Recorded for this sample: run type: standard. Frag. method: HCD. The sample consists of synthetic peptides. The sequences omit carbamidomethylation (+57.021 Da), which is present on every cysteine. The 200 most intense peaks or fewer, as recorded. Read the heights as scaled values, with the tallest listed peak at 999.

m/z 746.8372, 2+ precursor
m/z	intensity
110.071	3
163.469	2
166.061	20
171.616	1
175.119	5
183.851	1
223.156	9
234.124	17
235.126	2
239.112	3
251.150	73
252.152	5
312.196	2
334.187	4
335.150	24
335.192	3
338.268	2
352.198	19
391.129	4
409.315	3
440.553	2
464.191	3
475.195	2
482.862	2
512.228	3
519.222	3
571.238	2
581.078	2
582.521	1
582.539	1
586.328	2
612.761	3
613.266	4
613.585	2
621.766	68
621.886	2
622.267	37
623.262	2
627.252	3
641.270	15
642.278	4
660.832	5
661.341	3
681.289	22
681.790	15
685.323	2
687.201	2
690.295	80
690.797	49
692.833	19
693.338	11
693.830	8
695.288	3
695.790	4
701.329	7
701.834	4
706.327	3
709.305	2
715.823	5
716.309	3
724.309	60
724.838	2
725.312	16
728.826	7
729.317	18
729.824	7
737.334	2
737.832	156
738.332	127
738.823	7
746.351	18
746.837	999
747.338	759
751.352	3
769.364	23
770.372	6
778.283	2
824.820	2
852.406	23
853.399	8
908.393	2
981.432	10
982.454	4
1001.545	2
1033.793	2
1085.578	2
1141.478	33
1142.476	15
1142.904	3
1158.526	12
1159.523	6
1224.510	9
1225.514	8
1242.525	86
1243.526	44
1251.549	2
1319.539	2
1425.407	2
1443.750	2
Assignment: IHTCEKPYECR (0.99)
Modified residues: only the fixed ones; Chemical formula: C62H97N19O20S2; Intensity explained: 92%; Backbone bonds with an ion: 10 of 10; Residues the ladder does not order: none
Fragment assignments:
175.119	y1
335.150	y2
464.191	y3
627.252	y4
724.309	y5
852.406	y6
1141.478	y8
571.238	y8++
1242.525	y9
621.766	y9++
690.295	y10++
251.150	b2
352.198	b3
512.228	b4
641.270	b5
769.364	b6
1158.526	b9
1224.510	y9-H2O
612.761	y9-H2O++
681.289	y10-H2O++
334.187	b3-H2O
623.262	b5-H2O
751.352	b6-H2O
223.156	a2
737.832	p-H2O++
746.837	p++
239.112	int HT
391.129	int TCE
519.222	int TCEK
110.071	immonium H
252.152	b2 iso1
622.267	y9++ iso1
642.278	b5 iso1
681.790	y10-H2O++ iso1
690.797	y10++ iso1
725.312	y5 iso1
738.332	p-H2O++ iso1
747.338	p++ iso1
770.372	b6 iso1
1142.476	y8 iso1
1159.523	b9 iso1
1225.514	y9-H2O iso1
1243.526	y9 iso1